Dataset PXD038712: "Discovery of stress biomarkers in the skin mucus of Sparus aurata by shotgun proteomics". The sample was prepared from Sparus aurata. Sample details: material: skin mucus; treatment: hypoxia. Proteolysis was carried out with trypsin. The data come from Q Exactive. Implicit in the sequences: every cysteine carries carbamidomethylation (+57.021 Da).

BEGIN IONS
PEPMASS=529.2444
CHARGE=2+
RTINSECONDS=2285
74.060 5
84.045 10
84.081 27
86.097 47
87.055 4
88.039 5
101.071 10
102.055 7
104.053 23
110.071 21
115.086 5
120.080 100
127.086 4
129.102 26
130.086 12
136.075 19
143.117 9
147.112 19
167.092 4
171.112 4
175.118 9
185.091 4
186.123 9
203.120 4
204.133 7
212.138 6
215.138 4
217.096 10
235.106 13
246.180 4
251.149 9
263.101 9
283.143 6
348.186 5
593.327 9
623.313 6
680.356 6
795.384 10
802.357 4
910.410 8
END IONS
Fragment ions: {"y1": 147.112, "y2": 246.180, "y5": 593.327, "y6": 680.356, "y7": 795.384, "y8": 910.410, "b2": 263.101, "y1-H2O": 129.102, "y1-NH3": 130.086, "a2": 235.106, "internal SP": 185.091, "immonium K-NH3": 84.081, "immonium D": 88.039, "immonium F": 120.080, "immonium Y": 136.075}
Proposed peptide: FDDSPSYVK
ID confidence: very high, 99%
Alternatives: none close
Precursor mass error: -2.0 ppm | Share of listed intensity explained: 54% | Cleavages seen: 6 of 8 | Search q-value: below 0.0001 | Source protein: SNF2 related chromatin remodeling ATPase 5 (SMARCA1, A0A671UXN3) | Taxon: Sparus aurata | Measured neutral mass: 1056.474 Da | Order not shown by the fragments: P5-Y7